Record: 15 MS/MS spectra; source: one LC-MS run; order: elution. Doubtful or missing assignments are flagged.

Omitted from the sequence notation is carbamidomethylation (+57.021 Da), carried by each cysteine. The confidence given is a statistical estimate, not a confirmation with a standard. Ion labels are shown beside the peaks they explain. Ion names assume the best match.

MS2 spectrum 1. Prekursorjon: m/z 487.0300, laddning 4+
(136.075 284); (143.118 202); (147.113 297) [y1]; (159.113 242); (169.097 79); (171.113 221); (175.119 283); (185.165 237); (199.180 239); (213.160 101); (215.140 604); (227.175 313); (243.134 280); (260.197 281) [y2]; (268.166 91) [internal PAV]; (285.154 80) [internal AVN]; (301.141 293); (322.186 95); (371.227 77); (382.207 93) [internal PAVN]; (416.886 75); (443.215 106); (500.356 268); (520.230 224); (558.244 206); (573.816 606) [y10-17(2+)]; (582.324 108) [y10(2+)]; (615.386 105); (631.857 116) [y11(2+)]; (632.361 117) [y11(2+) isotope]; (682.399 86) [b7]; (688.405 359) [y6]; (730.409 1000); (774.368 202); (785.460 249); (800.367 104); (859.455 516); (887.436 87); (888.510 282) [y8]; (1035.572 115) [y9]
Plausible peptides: {"TKPAVNAVQFTVDKNALK via the M+1 peak": "90%"}

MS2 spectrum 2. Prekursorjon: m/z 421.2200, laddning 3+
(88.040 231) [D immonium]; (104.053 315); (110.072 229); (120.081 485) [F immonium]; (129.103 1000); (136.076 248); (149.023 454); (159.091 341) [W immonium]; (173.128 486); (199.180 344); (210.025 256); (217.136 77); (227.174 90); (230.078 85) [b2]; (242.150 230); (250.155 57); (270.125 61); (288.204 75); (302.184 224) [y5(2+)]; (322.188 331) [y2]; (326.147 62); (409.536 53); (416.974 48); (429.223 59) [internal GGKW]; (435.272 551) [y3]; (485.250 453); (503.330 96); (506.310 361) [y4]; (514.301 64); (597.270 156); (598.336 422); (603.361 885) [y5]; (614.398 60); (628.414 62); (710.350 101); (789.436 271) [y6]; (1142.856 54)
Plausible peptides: {"NDGGKWPAIFR via the M+1 peak": "98%"}

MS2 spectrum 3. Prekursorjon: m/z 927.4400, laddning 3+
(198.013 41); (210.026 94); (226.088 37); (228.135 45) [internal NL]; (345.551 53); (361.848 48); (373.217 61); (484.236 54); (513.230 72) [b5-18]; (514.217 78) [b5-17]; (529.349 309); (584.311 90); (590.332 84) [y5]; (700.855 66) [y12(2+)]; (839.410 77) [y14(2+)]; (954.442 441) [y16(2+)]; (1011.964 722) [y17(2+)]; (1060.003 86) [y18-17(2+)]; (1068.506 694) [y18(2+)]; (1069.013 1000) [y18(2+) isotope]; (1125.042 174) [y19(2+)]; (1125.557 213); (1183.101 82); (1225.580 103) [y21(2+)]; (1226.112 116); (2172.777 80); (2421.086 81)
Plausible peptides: {"LSESNLLDTENYHFASRPDTQVSR via the M+1 peak": "85%", "LSESN[Deamidated]LLDTENYHFASRPDTQVSR": "5%"}

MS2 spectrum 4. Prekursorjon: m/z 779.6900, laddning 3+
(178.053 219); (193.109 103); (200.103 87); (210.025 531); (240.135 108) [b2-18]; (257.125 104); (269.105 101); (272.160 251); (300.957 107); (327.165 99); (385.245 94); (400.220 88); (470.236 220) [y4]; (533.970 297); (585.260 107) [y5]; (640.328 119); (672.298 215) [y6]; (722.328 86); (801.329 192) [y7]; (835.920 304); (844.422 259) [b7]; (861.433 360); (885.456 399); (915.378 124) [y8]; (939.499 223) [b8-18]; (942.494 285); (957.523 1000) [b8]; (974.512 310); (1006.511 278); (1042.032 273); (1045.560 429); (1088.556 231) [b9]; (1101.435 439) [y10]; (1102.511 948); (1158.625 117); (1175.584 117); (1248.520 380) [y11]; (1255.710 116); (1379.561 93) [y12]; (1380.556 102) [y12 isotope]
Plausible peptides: {"EKVLCDVIMFGENESDGHEK via the M+1 peak": "90%"}

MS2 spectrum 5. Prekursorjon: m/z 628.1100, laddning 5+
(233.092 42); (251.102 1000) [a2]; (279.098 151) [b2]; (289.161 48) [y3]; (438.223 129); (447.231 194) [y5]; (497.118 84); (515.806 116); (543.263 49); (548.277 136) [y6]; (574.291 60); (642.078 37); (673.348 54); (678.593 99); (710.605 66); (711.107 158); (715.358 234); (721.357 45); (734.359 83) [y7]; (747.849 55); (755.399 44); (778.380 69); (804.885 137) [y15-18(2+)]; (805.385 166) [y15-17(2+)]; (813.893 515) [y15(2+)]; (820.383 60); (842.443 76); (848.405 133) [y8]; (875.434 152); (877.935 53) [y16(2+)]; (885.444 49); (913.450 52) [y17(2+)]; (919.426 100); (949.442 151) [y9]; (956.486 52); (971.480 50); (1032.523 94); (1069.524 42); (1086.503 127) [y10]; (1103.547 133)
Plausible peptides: {"DYFGAHTYELLAKPGTWVHTNWTGTGGR via the M+1 peak": "90%"}

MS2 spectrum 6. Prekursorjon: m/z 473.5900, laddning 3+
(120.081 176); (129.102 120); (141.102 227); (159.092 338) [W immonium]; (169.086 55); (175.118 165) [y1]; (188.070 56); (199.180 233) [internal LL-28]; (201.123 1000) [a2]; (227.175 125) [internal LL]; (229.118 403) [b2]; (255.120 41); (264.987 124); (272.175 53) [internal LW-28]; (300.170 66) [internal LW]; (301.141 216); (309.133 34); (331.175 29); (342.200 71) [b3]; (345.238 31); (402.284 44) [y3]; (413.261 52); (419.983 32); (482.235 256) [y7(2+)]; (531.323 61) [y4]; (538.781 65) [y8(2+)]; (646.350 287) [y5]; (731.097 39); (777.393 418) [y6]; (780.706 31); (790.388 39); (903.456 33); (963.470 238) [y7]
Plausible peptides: {"DLLLWMDEVKR via the M+1 peak": "99%"}

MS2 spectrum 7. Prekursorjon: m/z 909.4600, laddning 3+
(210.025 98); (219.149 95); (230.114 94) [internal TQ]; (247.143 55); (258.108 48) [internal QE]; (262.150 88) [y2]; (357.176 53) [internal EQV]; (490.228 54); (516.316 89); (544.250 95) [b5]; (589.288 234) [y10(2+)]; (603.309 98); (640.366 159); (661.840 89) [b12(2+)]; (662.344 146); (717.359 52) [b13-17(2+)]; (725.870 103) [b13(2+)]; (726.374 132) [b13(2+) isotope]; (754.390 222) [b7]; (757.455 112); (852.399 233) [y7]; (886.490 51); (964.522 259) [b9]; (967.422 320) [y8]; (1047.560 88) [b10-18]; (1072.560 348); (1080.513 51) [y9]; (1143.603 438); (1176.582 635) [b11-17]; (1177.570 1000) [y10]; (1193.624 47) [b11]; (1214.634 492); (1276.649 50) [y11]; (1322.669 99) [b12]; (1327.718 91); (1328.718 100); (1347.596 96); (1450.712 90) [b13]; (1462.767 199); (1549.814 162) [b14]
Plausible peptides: {"VSYGHPLPITQEQVPLN[Deamidated]GWAFESR": "90%"}

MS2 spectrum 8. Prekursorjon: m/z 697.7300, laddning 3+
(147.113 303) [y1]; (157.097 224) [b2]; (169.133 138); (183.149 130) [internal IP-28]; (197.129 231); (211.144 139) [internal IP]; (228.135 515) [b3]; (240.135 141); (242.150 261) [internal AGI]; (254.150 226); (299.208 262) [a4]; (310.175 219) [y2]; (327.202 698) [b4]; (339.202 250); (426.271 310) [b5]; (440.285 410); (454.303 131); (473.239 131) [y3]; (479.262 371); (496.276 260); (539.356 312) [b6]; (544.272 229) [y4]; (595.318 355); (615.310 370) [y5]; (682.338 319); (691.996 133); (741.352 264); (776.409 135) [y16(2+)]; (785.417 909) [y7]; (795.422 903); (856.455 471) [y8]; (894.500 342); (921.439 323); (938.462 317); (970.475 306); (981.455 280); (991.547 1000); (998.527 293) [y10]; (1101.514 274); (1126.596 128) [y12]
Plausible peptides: {"VGAVVIPLNTGAAAAGIAAYYK via the M+1 peak": "99%"}

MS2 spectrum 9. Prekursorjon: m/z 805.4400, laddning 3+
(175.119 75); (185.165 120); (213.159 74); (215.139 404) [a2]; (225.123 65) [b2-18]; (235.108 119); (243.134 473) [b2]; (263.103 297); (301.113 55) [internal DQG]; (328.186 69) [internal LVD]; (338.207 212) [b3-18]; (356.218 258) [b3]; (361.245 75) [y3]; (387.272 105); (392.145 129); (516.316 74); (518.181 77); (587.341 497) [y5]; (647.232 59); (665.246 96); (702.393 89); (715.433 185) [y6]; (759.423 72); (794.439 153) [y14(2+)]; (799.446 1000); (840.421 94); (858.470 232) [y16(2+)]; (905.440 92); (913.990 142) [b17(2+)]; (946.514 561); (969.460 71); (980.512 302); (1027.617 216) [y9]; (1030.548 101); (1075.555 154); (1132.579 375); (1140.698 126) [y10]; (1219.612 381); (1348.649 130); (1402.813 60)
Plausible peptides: {"EILVDQGAADNFLAQLKPETLK via the M+1 peak": "70%", "EILVDQ[Deamidated]GAADNFLAQLKPETLK": "20%"}

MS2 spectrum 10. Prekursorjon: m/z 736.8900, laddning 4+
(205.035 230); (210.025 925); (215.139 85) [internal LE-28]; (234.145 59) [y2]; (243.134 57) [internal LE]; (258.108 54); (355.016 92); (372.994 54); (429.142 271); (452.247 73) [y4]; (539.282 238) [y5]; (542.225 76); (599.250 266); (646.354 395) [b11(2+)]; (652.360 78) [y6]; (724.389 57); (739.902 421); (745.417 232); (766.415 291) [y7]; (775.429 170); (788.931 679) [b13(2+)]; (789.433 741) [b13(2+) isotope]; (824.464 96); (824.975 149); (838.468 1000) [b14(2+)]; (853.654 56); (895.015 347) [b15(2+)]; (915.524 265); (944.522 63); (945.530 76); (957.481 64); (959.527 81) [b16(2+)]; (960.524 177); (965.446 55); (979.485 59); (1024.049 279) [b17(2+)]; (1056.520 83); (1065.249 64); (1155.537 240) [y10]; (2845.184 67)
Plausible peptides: {"ERLPSVQVRPEWVVLEEMNLSAFSK via the M+1 peak": "90%"}

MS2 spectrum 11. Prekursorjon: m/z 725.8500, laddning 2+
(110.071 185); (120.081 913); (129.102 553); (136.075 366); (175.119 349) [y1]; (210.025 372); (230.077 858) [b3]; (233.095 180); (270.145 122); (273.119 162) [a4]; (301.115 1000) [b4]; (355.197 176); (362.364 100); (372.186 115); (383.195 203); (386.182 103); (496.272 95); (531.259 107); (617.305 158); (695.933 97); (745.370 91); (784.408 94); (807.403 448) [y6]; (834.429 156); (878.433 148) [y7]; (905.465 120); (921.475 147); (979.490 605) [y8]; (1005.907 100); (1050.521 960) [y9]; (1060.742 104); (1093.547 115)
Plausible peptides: {"DGGAVATAWAMMLR via the M+1 peak": "99%"}

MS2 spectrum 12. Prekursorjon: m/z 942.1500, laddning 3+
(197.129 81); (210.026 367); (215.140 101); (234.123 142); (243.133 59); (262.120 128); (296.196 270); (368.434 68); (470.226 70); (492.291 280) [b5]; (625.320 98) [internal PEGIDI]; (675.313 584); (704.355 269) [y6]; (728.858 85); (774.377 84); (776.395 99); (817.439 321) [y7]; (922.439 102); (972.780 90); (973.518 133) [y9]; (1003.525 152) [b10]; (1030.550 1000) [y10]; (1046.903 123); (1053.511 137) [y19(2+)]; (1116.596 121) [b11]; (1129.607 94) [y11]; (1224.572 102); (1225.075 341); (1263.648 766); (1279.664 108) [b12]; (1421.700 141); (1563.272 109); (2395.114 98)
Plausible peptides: {"LGHLAPEGIDIYWDNVGGVISDDVIR via the M+1 peak": "80%", "LGHLAPEGIDIYWDN[Deamidated]VGGVISDDVIR": "5%"}

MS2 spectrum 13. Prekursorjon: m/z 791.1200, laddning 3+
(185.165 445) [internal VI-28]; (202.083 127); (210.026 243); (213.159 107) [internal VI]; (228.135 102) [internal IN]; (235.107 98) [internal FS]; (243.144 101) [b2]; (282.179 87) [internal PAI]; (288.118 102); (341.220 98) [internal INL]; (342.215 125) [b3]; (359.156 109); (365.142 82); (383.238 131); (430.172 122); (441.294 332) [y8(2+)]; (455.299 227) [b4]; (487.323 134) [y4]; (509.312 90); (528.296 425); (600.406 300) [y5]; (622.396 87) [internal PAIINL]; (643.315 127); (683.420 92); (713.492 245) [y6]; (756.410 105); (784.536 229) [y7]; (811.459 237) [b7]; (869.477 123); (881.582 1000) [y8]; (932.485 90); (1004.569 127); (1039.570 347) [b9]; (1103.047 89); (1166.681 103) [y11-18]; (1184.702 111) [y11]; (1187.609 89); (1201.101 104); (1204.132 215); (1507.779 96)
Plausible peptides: {"NKVINLELDFSDTPAIINLLK via the M+1 peak": "99%"}

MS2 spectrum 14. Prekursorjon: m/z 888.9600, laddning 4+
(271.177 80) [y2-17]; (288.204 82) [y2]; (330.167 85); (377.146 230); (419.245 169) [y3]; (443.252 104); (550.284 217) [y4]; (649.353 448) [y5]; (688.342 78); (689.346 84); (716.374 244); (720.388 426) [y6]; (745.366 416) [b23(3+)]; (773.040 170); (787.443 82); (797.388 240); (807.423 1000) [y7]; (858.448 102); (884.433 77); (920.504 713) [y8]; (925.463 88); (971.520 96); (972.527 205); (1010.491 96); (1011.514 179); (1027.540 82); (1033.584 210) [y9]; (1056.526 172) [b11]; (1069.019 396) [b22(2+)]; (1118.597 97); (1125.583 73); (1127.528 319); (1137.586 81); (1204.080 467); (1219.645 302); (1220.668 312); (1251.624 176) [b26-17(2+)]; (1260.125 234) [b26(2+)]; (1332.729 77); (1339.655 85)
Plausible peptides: {"GAAVFESVHGTAPDIAGQDKANPTALLLSAVMMLR via the M+1 peak": "85%"}

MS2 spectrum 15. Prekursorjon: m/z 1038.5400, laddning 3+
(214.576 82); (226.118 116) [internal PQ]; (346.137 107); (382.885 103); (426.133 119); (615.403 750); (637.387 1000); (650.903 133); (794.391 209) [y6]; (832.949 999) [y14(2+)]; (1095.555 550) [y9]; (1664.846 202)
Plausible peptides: {"YLLEMLGQGAPQFPPYLVTSLCQLFAR via the M+1 peak": "55%"}

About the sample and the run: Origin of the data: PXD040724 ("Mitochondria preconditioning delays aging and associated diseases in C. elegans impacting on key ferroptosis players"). The sample is from Caenorhabditis elegans. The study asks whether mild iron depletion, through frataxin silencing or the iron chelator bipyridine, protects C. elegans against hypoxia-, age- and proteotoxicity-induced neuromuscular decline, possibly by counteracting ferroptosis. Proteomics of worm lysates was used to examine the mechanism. Experimental condition: material: whole worms; extract: tryptic digest of worm lysate. Digest: trypsin. Data acquired on Q Exactive.